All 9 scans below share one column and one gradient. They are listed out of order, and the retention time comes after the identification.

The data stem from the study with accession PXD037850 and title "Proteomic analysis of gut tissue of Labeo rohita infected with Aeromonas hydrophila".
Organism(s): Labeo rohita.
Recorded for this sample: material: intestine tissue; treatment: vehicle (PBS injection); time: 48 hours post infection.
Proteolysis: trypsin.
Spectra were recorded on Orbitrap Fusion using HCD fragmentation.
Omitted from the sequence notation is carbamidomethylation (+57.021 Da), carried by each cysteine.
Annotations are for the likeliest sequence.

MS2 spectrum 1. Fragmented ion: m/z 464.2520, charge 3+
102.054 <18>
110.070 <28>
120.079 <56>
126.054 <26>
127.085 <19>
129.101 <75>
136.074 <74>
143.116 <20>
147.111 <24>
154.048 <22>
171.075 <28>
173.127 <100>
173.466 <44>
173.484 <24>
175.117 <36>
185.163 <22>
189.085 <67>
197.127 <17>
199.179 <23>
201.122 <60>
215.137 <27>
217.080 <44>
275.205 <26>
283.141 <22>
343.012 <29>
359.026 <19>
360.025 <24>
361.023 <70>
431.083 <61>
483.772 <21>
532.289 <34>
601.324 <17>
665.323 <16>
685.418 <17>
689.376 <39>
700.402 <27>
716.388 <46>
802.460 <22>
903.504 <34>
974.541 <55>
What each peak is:
147.11 → y1+
275.21 → y2+
689.38 → y6+
802.46 → y7+
903.50 → y8+
974.54 → y9+
217.08 → b2+
129.10 → y1-H2O+
189.09 → a2+
102.05 → E immonium
Candidate sequences:
1. SESIATIDDAIKK - 0.99
Retention time: 48.7 min

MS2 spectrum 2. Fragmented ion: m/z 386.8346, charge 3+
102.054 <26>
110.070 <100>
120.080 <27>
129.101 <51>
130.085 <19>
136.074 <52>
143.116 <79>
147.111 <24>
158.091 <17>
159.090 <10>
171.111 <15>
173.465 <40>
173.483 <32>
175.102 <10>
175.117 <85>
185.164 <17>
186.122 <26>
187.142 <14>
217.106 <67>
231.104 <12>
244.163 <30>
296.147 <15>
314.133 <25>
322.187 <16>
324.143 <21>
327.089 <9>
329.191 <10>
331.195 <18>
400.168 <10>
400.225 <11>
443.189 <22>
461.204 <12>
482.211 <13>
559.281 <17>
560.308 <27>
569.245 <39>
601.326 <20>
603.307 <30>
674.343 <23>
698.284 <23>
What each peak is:
175.12 → y1+
322.19 → y2+
482.21 → y3+
569.25 → y4+
698.28 → y5+
324.14 → b2+
461.20 → b3+
231.10 → b3++
158.09 → y1-NH3+
443.19 → b3-H2O+
296.15 → a2+
102.05 → E immonium
110.07 → H immonium
120.08 → F immonium
159.09 → W immonium
Candidate sequences:
1. HWHESCFR - 0.99
Retention time: 24.0 min

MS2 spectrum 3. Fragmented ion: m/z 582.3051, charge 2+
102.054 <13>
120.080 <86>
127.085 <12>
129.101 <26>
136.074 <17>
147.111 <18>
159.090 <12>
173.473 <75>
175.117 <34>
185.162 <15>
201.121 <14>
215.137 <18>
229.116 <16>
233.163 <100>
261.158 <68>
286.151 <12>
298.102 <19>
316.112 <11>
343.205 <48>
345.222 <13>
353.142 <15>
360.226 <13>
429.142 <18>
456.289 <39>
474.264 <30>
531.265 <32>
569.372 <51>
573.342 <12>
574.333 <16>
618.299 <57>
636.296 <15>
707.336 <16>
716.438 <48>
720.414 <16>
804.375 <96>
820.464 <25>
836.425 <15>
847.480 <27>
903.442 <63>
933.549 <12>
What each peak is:
175.12 → y1+
531.27 → y4+
618.30 → y5+
804.38 → y6+
903.44 → y7+
261.16 → b2+
360.23 → b3+
233.16 → a2+
286.15 → int VW
120.08 → F immonium
159.09 → W immonium
Candidate sequences:
1. FIVWSPVCR - 0.98
Retention time: 74.1 min

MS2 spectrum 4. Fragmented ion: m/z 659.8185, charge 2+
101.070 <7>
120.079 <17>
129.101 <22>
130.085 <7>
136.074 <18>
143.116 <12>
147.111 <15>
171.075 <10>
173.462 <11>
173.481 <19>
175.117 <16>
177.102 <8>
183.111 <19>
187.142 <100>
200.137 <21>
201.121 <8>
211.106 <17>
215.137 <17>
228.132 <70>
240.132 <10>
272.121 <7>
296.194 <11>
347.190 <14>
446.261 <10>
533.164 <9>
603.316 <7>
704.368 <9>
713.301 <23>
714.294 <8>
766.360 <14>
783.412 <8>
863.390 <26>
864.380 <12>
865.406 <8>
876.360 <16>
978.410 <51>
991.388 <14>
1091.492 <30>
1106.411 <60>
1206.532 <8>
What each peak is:
147.11 → y1+
347.19 → y3+
446.26 → y4+
863.39 → y7+
978.41 → y8+
1091.49 → y9+
228.13 → b2+
129.10 → y1-H2O+
130.09 → y1-NH3+
211.11 → b2-NH3+
200.14 → a2+
533.16 → int DCQE
101.07 → Q immonium
Candidate sequences:
1. LNIDCQEVAEK - 0.99
Retention time: 44.7 min

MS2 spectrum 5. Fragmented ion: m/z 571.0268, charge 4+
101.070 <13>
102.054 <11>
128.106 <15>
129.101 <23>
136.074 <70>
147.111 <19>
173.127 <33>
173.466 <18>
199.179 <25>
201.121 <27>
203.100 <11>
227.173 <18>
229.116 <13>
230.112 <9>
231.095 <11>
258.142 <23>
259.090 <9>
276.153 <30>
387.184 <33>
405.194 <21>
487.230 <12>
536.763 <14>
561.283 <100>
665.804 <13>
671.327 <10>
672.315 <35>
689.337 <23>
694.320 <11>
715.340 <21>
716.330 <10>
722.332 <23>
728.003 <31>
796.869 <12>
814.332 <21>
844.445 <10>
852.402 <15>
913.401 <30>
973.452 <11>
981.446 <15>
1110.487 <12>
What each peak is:
147.11 → y1+
276.15 → y2+
405.19 → y3+
203.10 → y3++
561.28 → y5+
689.34 → y6+
852.40 → y7+
981.45 → y8+
1110.49 → y9+
694.32 → y17+++
728.00 → y18+++
201.12 → b2+
973.45 → b8+
487.23 → b8++
536.76 → b9++
715.34 → b12++
796.87 → b13++
129.10 → y1-H2O+
258.14 → y2-H2O+
387.18 → y3-H2O+
671.33 → y6-H2O+
672.32 → y6-NH3+
173.13 → a2+
229.12 → int VE
231.10 → int TE
259.09 → int EE
101.07 → Q immonium
102.05 → E immonium
136.07 → Y immonium
Candidate sequences:
1. VTEDERDKVVEEYQGVEEK - 0.99
Retention time: 47.5 min

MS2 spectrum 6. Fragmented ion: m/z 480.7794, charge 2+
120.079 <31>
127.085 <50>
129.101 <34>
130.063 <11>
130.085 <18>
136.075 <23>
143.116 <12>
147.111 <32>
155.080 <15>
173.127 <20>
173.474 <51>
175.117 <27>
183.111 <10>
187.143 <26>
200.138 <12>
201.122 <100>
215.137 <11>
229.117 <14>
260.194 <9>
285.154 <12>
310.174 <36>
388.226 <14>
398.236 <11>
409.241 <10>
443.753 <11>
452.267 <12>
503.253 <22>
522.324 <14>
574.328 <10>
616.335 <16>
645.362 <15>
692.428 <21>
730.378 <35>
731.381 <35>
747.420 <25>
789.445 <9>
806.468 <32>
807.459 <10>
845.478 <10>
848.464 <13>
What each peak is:
147.11 → y1+
310.17 → y2+
409.24 → y3+
522.32 → y4+
692.43 → y6+
806.47 → y7+
452.27 → y8++
155.08 → b2+
129.10 → y1-H2O+
130.09 → y1-NH3+
789.45 → y7-NH3+
443.75 → y8-NH3++
127.09 → a2+
285.15 → int NGL
398.24 → int NGLL
136.08 → Y immonium
Candidate sequences:
1. GPNGLLVYK - 0.99
Retention time: 51.0 min

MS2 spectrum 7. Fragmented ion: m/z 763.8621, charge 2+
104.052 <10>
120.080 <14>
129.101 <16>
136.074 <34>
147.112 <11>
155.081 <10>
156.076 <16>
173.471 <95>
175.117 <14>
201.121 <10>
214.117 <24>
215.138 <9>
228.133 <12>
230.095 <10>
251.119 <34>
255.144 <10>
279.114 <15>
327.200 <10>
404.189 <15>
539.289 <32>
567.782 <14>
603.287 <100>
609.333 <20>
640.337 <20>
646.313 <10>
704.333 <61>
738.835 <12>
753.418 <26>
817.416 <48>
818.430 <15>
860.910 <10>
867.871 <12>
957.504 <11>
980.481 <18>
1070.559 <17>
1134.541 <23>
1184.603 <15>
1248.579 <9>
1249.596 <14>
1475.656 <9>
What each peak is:
175.12 → y1+
603.29 → y5+
704.33 → y6+
817.42 → y7+
980.48 → y8+
1134.54 → y10+
567.78 → y10++
1248.58 → y12+
279.11 → b2+
539.29 → y5-CH4SO+
640.34 → y6-CH4SO+
753.42 → y7-CH4SO+
1070.56 → y10-CH4SO+
1184.60 → y12-CH4SO+
251.12 → a2+
155.08 → int GP
215.14 → int LT
104.05 → M immonium
120.08 → F immonium
136.07 → Y immonium
Candidate sequences:
1. MFGGPGYLTPPM[+15.9949]SR - 0.99
Retention time: 65.8 min

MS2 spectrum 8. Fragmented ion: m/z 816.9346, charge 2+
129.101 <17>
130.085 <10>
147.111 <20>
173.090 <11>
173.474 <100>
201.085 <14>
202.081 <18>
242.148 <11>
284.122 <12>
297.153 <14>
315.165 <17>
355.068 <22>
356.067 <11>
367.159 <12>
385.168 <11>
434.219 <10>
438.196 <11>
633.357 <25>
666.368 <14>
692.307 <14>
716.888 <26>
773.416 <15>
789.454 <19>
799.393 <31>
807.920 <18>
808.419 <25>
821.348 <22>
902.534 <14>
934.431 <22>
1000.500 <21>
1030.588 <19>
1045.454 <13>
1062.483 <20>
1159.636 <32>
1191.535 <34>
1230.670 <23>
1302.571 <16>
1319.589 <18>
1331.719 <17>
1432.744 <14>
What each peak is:
147.11 → y1+
633.36 → y5+
789.45 → y6+
902.53 → y7+
1030.59 → y8+
1159.64 → y9+
1230.67 → y10+
1331.72 → y11+
666.37 → y11++
716.89 → y12++
201.09 → b2+
1000.50 → b9+
129.10 → y1-H2O+
130.09 → y1-NH3+
284.12 → b3-H2O+
385.17 → b4-H2O+
173.09 → a2+
807.92 → precursor-H2O++
808.42 → precursor-NH3++
242.15 → int QL
Candidate sequences:
1. EATTAEQLRPLFEK - 0.99
Apparently also in the isolation window: NSLQEQLEEESEAK (2+), giving b2+ 202.08, b3+ 315.17, y4+ 434.22, y6+ 692.31, y7+ 821.35, y8+ 934.43, y9+ 1062.48, y11+ 1319.59
Retention time: 57.0 min

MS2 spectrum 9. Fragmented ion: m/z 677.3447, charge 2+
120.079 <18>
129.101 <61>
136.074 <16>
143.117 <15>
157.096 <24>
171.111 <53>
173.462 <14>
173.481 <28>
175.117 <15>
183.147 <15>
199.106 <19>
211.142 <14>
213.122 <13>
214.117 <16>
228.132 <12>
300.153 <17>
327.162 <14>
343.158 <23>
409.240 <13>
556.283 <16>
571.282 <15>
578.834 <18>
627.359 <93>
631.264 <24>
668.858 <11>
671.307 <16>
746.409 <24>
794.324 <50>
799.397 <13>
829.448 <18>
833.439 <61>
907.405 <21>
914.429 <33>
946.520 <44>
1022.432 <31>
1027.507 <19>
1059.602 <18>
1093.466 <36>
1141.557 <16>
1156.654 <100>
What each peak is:
175.12 → y1+
556.28 → y4+
671.31 → y5+
799.40 → y6+
914.43 → y7+
1027.51 → y8+
1141.56 → y9+
571.28 → y9++
213.12 → b2+
327.16 → b3+
120.08 → F immonium
136.07 → Y immonium
Candidate sequences:
1. [+42.0106]-AVNLDKDAFYR - 0.99
Retention time: 67.0 min